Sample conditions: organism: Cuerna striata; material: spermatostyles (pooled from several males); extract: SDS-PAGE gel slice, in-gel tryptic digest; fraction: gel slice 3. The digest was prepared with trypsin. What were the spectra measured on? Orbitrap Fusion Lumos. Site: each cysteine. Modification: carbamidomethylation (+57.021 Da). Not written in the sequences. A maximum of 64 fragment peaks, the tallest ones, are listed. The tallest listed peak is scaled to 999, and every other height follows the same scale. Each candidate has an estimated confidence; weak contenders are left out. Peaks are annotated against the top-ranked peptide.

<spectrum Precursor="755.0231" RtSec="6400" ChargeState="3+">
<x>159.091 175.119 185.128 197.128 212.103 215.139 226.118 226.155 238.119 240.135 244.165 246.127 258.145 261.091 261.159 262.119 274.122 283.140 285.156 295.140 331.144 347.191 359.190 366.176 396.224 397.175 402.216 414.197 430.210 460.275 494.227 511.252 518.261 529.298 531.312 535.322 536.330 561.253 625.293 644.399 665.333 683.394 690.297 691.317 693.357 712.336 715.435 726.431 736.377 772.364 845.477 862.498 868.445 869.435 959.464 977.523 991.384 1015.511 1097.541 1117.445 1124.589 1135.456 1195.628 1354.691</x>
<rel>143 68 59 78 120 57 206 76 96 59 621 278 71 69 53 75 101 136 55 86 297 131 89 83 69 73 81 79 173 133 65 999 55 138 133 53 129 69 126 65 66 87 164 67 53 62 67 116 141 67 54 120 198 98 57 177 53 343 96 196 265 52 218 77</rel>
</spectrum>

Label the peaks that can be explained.
244.165  y2 +PK
359.190  y3 +D
529.298  y5 +GI
868.445  y8 +NPQ
1015.511  y9 +F
274.122  b2 +CI
331.144  b3 +G
430.210  b4 +V
561.253  b5 +M
690.297  b6 +E
991.384  b8 +WD
1135.456  b10 +GS
226.155  y2-H2O
1117.445  b10-H2O
246.127  a2
402.216  a4
240.135  int. GSI-H2O
258.145  int. GSI
283.140  int. PQG
396.224  int. PQGI
414.197  int. QGID
511.252  int. PQGID
159.091  immonium W

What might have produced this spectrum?
CIGVMEWDGSIFNPQGIDPK (confidence 99%)

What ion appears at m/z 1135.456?
The peak at m/z 1135.456 comes from b10, that is, the first 10 residues (CIGVMEWDGS), charge 1+.

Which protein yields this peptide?
glutamate dehydrogenase [NAD(P)(+)] (g.38280, A0A1B6EWB4, Cuerna arida), residues 313 to 332.

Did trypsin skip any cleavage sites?
Count: 0.